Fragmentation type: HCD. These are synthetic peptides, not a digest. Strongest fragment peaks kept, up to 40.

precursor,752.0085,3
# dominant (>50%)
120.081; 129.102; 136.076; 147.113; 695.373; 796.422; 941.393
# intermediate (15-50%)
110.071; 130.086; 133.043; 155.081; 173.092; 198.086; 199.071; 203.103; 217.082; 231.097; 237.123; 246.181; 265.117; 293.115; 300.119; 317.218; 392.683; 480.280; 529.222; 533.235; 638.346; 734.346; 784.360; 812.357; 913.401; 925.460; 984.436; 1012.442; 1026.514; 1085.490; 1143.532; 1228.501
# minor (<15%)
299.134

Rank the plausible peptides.
GGFARC[+57.0215]YEATDTETGSAYAVK
Est. probability: 0.99

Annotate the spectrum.
immonium F 120.081, y1-H2O+ 129.102, y1-NH3+ 130.086, immonium C(cam) 133.043, immonium Y 136.076, y1+ 147.113, int(AT-H2O) 155.081, int(AT) 173.092, int(TD-H2O) 199.071, int(TE-CO) 203.103, int(TD) 217.082, int(TE) 231.097, y2+ 246.181, int(YE-CO) 265.117, int(YE) 293.115, y3+ 317.218, y4+ 480.280, y6+ 638.346, y7+ 695.373, a7+ 784.360, y8+ 796.422, b7+ 812.357, a8+ 913.401, y9+ 925.460, b8+ 941.393, a9+ 984.436, b9+ 1012.442, y10+ 1026.514, b11+ 1228.501

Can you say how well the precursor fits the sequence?
The theoretical m/z is 752.0075, which gives an error of +1.3 ppm.